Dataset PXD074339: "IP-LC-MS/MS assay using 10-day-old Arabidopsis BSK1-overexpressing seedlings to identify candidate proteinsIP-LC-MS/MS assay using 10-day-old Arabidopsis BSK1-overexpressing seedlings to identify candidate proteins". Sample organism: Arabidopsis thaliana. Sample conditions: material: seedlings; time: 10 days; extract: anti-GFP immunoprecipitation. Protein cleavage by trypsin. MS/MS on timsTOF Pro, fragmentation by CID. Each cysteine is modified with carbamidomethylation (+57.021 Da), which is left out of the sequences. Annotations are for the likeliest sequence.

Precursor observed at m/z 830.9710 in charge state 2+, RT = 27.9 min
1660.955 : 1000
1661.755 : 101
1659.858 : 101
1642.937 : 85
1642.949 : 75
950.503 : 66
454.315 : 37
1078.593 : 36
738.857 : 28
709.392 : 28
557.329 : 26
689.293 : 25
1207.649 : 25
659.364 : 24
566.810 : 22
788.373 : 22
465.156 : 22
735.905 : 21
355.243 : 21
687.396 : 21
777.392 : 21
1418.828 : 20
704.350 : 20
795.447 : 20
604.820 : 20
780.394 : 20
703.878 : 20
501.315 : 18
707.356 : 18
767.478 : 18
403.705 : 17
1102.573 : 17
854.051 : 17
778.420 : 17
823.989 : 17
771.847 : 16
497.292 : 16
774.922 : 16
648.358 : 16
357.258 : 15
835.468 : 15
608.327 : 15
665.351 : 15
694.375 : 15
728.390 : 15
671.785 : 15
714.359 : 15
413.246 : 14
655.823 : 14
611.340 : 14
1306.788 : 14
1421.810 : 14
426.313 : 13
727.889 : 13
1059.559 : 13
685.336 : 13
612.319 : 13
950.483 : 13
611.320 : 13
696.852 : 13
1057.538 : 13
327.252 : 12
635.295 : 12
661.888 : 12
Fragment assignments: y5 611.320 | y8 950.503 | y9 1078.593 | y10 1207.649 | y14++ 795.447 | b4 355.243 | b5 454.315 | b13++ 709.392 | y12-H2O++ 694.375 | a5 426.313
Top hit: ALAVVEKPIEEHTPK
P(correct): 0.90
Chemical formula: C75H125N19O23
Precursor mass error: +4.7 ppm
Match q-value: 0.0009
Protein: Remorin (DBP, O80837)
Position in protein: 46-60
Protein's organism: Arabidopsis thaliana